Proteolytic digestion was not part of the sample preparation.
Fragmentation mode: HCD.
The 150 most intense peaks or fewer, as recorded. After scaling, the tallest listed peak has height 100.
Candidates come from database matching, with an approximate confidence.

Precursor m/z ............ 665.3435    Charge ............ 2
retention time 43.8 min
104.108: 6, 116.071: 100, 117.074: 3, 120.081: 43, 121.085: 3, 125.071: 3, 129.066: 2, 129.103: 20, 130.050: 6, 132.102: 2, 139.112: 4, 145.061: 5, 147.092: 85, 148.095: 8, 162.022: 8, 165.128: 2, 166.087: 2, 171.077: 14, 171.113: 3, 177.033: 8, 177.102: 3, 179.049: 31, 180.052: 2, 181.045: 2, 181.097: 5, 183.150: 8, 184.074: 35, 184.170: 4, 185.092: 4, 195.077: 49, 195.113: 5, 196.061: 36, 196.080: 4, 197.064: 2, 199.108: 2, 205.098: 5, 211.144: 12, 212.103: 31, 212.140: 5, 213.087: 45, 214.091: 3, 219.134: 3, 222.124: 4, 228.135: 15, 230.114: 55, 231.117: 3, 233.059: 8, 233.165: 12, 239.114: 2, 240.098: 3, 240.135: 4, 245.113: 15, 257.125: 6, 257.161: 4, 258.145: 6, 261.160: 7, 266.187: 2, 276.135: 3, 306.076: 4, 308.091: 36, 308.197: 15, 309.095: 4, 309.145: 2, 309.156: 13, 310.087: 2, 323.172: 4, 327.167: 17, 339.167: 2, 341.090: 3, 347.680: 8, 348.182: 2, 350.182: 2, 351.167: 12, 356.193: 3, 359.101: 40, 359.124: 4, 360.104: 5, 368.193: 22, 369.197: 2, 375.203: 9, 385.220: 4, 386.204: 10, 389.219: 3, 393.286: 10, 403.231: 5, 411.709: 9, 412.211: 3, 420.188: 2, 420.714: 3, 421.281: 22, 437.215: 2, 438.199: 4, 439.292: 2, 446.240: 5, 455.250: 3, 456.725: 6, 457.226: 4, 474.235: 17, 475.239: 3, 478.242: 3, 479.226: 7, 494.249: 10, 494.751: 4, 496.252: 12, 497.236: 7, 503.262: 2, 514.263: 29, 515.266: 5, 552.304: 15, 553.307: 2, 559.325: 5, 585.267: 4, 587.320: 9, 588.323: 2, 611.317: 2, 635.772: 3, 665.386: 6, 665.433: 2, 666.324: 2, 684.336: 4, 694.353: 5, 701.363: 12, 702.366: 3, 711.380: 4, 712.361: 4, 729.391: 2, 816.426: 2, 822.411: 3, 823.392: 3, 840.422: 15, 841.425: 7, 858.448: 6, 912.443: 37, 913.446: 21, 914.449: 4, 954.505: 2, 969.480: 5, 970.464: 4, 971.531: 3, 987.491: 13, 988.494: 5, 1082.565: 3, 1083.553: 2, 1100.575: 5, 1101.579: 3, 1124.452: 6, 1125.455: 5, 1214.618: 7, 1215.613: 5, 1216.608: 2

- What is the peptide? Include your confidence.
  (+42.01)-SKQQPTQFINP
Estimated confidence: 0.99

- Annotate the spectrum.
  y1+ (116.071), y2+ (230.114), y2-NH3+ (213.087), imm(F) (120.081), y2-H2O+ (212.103), b4+ (514.263), b3-H2O+ (368.193), int PTQF (474.235), int QPT (327.167), b7+ (840.422), int QPT-H2O (309.156), b8+ (987.491), y6-H2O+ (701.363), b4-H2O+ (496.252), b8++ (494.249), b3+ (386.204), int PTQFI (587.320), b7-H2O++ (411.709), int FIN (375.203), b6-H2O++ (347.680), b10+ (1214.618), b7+ 13C (841.425), b4-NH3+ (497.236), b1+ (130.050), b2+ (258.145), b9+ (1100.575), b8-H2O+ (969.480), b6-H2O+ (694.353), b4+ 13C (515.266), b10+ 13C (1215.613), b8+ 13C (988.494), b2-H2O+ (240.135), int KQQ (385.220), b6+ (712.361), b8++ 13C (494.751), b8-NH3+ (970.464), b7-H2O+ (822.411), b7-NH3+ (823.392), y1+ 13C (117.074), y2+ 13C (231.117), int QFI (389.219), y2-NH3+ 13C (214.091), b7-H2O++ 13C (412.211), b7++ (420.714), int PTQF 13C (475.239), b9-H2O+ (1082.565), imm(F) 13C (121.085), y6-H2O+ 13C (702.366), b9+ 13C (1101.579), b3-H2O+ 13C (369.197), b5+ (611.317), y7+ (816.426), b9-NH3+ (1083.553), b10+ 13C2 (1216.608), int QFIN (503.262), int PTQFI 13C (588.323), b6-H2O++ 13C (348.182)

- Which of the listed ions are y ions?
  y1, y2 and y7.